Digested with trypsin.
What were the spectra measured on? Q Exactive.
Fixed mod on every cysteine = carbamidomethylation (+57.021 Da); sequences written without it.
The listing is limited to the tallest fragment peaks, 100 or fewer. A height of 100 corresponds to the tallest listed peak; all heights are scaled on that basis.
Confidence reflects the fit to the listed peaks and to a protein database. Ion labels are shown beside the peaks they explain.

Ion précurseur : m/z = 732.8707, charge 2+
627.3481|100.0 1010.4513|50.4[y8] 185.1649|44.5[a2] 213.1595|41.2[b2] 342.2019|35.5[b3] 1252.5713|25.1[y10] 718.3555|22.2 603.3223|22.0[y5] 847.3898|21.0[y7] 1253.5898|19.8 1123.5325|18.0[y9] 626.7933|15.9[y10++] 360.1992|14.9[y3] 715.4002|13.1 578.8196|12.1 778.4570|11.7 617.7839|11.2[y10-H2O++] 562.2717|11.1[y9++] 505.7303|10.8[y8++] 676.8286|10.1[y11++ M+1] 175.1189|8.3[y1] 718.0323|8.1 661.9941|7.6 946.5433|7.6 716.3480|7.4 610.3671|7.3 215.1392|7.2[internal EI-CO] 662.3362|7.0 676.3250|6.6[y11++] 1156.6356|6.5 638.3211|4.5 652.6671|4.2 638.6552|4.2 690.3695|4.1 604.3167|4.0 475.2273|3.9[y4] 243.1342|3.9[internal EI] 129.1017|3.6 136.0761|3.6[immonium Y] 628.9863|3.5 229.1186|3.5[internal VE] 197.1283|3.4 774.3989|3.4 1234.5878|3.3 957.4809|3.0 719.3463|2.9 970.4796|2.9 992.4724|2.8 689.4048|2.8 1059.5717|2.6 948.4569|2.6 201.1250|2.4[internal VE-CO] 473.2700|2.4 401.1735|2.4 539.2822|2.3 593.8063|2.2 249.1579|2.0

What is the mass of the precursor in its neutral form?
Subtract 1.00728 from the m/z and multiply the result by 2: 1463.727 Da.

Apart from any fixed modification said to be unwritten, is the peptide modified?
No modifications to list.

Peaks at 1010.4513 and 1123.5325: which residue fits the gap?
The residue matching the gap of 113.0812 is leucine or isoleucine (L/I), residue mass 113.0841.

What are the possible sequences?
LVEIYEDKDNAR (0.99)